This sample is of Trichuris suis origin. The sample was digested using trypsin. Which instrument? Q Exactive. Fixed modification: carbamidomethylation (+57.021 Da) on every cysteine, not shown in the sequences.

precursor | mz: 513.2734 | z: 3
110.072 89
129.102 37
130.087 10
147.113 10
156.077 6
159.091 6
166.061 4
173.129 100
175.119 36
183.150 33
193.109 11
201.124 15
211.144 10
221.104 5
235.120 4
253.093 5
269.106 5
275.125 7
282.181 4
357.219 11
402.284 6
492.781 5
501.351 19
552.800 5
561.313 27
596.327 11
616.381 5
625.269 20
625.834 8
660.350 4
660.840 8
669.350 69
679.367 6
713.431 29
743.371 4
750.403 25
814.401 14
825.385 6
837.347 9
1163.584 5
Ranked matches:
1. SLSEHRDPDVVKR	secure, 99%
Modified residues: none
Formula: C64H108N22O22
Calculated monoisotopic mass: 1536.8009 Da
Share of listed intensity explained: 64%
Bonds covered: 9 of 12
Observed mass: 1536.798 Da
Order not fixed by the main ion series: S1-L2, R6-D7, V11-K12
Annotated peaks: a2+ = 173.13; imm H = 110.07; y11++ = 669.35; y1+ = 175.12; y6+ = 713.43; y9++ = 561.31; y4+ = 501.35; b2+ = 201.12; y6++ = 357.22; y10++ = 625.83; y11-NH3++ = 660.84; y3+ = 402.28; b7+ = 825.39; y5+ = 616.38; y9-NH3++ = 552.80; y8++ = 492.78; y11-H2O++ = 660.35